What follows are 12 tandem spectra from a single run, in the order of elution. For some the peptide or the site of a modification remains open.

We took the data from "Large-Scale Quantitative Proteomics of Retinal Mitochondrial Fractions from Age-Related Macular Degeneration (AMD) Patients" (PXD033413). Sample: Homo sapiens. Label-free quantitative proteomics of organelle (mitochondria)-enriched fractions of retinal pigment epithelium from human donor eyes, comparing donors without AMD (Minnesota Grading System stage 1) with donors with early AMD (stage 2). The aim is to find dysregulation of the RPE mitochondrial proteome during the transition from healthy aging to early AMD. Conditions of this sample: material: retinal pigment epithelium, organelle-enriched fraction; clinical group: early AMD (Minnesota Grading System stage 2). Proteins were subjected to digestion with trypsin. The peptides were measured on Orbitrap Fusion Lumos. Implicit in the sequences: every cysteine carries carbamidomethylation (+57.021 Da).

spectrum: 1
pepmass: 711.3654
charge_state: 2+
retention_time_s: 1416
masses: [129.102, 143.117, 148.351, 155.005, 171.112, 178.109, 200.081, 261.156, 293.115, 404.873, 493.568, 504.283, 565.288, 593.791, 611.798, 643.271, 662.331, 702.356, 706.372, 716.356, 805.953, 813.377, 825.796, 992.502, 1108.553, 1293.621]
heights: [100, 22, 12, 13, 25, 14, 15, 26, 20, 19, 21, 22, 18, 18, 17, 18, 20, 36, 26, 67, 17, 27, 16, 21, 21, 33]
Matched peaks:
* 129.102 = y1-H2O
* 261.156 = y2
* 504.283 = y4
* 702.356 = precursor-H2O(2+)
* 706.372 = b6
* 716.356 = y6
* 992.502 = y8
* 1293.621 = y11
Leading candidate: KTEAYLPDDKNK - 0.90

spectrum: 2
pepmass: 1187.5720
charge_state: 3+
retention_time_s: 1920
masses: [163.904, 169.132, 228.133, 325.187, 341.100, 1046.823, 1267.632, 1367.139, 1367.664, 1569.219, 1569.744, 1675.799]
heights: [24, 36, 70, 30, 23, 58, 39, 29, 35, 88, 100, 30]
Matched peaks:
* 228.133 = b2
* 325.187 = b3
* 1267.632 = y12
* 1367.139 = y25(2+)
* 1569.219 = y29(2+)
* 1675.799 = y16
Leading candidate: LNPVPGSYPTQSCHPHLSPSHPVSQTQHASGQK - 0.60

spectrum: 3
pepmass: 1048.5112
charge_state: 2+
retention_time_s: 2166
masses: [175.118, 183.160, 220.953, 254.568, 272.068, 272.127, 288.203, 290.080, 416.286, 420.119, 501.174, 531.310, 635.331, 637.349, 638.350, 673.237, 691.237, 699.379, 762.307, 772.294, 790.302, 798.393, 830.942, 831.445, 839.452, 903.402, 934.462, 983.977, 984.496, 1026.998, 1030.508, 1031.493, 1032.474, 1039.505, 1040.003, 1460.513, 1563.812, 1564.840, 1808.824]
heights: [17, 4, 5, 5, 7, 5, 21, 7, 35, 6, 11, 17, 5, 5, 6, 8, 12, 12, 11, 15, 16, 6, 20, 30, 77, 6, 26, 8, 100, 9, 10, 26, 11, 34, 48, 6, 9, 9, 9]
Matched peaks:
* 175.118 = y1
* 272.068 = b2-H2O
* 288.203 = y2
* 290.080 = b2
* 699.379 = y6
* 830.942 = y17-NH3(2+)
* 831.445 = y17-NH3(2+) 13C
* 839.452 = y17(2+)
* 983.977 = y19(2+)
* 1039.505 = precursor-H2O(2+)
* 1040.003 = precursor-NH3(2+)
* 1563.812 = y16-NH3
* 1808.824 = b18
Leading candidate: ECEPPSAGAAVTARPGQEIR - 0.90

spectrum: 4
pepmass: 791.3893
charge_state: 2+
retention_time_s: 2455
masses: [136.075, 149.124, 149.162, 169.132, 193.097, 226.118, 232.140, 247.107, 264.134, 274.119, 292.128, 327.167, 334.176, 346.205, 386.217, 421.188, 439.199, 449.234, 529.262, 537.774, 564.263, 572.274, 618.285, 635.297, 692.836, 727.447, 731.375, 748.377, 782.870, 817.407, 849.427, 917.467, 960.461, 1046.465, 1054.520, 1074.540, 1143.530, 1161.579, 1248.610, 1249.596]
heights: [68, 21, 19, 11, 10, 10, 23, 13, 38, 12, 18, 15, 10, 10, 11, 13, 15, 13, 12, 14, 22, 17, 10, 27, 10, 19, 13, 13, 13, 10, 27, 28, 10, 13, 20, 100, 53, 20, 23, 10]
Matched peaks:
* 136.075 = imm(Y)
* 226.118 = PQ internal
* 327.167 = PQT internal
* 334.176 = b3
* 449.234 = y4
* 529.262 = y10-NH3(2+)
* 537.774 = y10(2+)
* 564.263 = y5
* 635.297 = y6
* 748.377 = y7
* 782.870 = precursor-NH3(2+)
* 849.427 = y8
* 960.461 = y9-NH3
* 1074.540 = y10
* 1161.579 = y11
* 1248.610 = y12
Leading candidate: IGYSSPQTLADQSSK - 0.99

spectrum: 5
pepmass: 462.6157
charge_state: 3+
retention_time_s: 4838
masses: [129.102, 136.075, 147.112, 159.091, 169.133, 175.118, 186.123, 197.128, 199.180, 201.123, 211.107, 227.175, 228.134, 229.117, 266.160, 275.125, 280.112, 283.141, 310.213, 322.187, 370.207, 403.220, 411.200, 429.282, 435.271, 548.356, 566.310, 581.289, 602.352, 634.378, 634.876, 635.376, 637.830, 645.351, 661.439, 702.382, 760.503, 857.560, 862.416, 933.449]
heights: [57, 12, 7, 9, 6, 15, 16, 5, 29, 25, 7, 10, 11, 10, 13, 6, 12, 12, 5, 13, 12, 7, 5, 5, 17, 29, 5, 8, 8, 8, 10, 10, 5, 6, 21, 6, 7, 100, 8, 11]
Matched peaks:
* 169.133 = PV-CO internal
* 175.118 = y1
* 186.123 = GK internal
* 197.128 = PV internal
* 199.180 = IL-CO internal
* 211.107 = b2-NH3
* 227.175 = IL internal
* 228.134 = b2
* 310.213 = PVI internal
* 322.187 = y2
* 429.282 = y7(2+)
* 435.271 = y3
* 548.356 = y4
* 634.378 = y11-H2O(2+)
* 634.876 = y11-NH3(2+)
* 635.376 = y11-NH3(2+) 13C
* 661.439 = y5
* 760.503 = y6
* 857.560 = y7
Leading candidate: VQDGKPVILLFR picked at isotope +1 - 0.90

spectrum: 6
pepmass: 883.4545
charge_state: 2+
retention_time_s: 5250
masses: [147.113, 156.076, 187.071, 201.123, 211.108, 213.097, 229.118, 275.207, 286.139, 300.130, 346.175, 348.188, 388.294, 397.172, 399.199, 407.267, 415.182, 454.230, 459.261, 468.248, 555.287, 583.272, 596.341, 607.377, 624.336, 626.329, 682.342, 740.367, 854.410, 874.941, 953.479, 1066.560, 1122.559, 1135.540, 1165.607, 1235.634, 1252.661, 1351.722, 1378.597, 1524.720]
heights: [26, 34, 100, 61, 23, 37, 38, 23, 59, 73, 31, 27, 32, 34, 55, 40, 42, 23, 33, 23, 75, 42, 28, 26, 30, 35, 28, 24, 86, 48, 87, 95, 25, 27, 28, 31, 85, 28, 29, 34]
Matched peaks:
* 147.113 = y1
* 275.207 = y2
* 388.294 = y3
* 626.329 = b5-H2O
* 874.941 = precursor-NH3(2+)
* 1122.559 = y9
* 1235.634 = y10
* 1378.597 = b11
* 1524.720 = y12
Leading candidate: KLCELEDFVEDLKK - 0.90

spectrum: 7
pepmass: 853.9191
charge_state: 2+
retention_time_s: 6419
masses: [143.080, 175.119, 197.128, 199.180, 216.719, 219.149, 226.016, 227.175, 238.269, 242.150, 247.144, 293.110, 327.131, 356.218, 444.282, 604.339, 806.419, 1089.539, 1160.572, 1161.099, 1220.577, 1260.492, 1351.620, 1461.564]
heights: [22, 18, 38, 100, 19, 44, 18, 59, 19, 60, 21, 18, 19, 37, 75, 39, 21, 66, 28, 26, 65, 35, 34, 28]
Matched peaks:
* 199.180 = a2
* 227.175 = b2
* 242.150 = LQ internal
* 356.218 = b3
* 1089.539 = y9
* 1220.577 = y10
* 1351.620 = y11
Leading candidate: LLEMMEEVQSLQEK - 0.90

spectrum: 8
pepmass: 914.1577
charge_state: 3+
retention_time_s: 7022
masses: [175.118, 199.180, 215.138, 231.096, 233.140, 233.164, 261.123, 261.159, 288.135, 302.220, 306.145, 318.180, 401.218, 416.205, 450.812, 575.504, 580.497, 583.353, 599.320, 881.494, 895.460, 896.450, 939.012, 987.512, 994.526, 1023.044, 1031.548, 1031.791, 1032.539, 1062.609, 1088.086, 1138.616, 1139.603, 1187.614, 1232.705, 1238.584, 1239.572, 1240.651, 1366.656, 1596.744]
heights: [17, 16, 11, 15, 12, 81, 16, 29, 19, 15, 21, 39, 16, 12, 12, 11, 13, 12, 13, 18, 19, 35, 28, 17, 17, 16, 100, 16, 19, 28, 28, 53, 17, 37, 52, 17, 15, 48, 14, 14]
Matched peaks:
* 215.138 = TL internal
* 233.164 = a2
* 261.159 = b2
* 288.135 = GFT-H2O internal
* 306.145 = GFT internal
* 318.180 = b3
* 599.320 = y5
* 881.494 = y16(2+)
* 939.012 = y17(2+)
* 994.526 = y18-NH3(2+)
* 1023.044 = y19-NH3(2+)
* 1031.548 = y19(2+)
* 1062.609 = y9
* 1088.086 = y20(2+)
* 1138.616 = y21(2+)
* 1232.705 = y11
* 1240.651 = y23(2+)
Leading candidate: FIGFTLGQDTDTLVGLPRPIHESVK - 0.90

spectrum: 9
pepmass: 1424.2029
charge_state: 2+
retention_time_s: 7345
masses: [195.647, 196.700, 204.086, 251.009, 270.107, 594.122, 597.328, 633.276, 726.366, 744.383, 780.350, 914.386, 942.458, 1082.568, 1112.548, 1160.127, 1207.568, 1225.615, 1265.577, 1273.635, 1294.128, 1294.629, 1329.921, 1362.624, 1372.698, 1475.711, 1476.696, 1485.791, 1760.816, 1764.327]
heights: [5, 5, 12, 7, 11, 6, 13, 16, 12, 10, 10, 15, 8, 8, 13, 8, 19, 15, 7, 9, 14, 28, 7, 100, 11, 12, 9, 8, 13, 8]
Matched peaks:
* 270.107 = PGD internal
* 597.328 = PGDTIL internal
* 633.276 = y5
* 744.383 = b7
* 780.350 = y6
* 1265.577 = y10
* 1273.635 = b12
* 1294.128 = y23(2+)
* 1294.629 = y23(2+) 13C
* 1362.624 = y11
* 1372.698 = b13
* 1475.711 = y12
* 1485.791 = b14
* 1760.816 = y15
Leading candidate: IFPGDTILETGEVIPPMKEFPDQHH - 0.90

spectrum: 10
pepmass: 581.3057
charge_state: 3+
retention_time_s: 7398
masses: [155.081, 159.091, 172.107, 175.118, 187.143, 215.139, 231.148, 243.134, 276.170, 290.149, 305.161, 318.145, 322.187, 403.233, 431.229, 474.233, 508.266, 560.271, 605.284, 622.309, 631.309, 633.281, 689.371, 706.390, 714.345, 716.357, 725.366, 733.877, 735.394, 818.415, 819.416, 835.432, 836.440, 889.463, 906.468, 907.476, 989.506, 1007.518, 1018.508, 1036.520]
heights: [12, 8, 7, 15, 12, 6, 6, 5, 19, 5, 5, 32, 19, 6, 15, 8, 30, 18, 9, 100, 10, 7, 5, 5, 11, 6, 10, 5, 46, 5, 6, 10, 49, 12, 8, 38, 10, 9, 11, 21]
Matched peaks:
* 155.081 = PG internal
* 159.091 = imm(W)
* 175.118 = y1
* 187.143 = TL-CO internal
* 215.139 = TL internal
* 243.134 = LE internal
* 276.170 = b2
* 305.161 = y2-NH3
* 318.145 = PGY internal
* 322.187 = y2
* 431.229 = PGYL internal
* 508.266 = y3
* 560.271 = PGYLE internal
* 605.284 = y4-NH3
* 622.309 = y4
* 631.309 = PGYLEA internal
* 689.371 = b6-NH3
* 706.390 = b6
* 725.366 = y12-NH3(2+)
* 733.877 = y12(2+)
* 735.394 = y5
* 819.416 = y6-NH3
* 835.432 = b7
* 836.440 = y6
* 906.468 = b8
* 907.476 = y7
* 989.506 = b9-H2O
* 1007.518 = b9
* 1018.508 = y8-H2O
* 1036.520 = y8
Leading candidate: FKPGYLEATLNWFR - 0.99

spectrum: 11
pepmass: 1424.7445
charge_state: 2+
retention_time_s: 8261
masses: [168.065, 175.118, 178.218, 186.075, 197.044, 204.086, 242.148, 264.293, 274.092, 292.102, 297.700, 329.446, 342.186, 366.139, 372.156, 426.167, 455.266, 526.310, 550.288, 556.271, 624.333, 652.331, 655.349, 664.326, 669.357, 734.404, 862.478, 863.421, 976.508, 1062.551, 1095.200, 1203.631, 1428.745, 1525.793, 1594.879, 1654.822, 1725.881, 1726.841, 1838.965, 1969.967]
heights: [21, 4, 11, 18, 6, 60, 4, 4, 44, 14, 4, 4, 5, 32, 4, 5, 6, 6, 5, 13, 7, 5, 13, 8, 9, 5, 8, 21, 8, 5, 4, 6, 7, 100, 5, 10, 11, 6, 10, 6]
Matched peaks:
* 242.148 = b2
* 342.186 = PLM internal
* 455.266 = LPLM internal
* 556.271 = b5
* 652.331 = b6-NH3
* 655.349 = PLMLAE internal
* 664.326 = y7
* 669.357 = b6
* 863.421 = y9
* 976.508 = y10
* 1203.631 = y12
* 1428.745 = y14
* 1525.793 = y15
* 1654.822 = y16
* 1725.881 = y17
* 1838.965 = y18
Leading candidate: IQENALPLMLAEPPQNLIAQSQSGTGK - 0.99

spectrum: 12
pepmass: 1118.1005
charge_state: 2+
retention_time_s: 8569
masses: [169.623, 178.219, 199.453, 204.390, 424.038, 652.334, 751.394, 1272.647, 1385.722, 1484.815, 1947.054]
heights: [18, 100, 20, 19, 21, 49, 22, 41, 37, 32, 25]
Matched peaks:
* 652.334 = b6
* 751.394 = b7
* 1272.647 = y12
* 1385.722 = y13
* 1484.815 = y14
Leading candidate: (-17.03)-QLAENLVVIGGTSMLPGFLHR - 0.60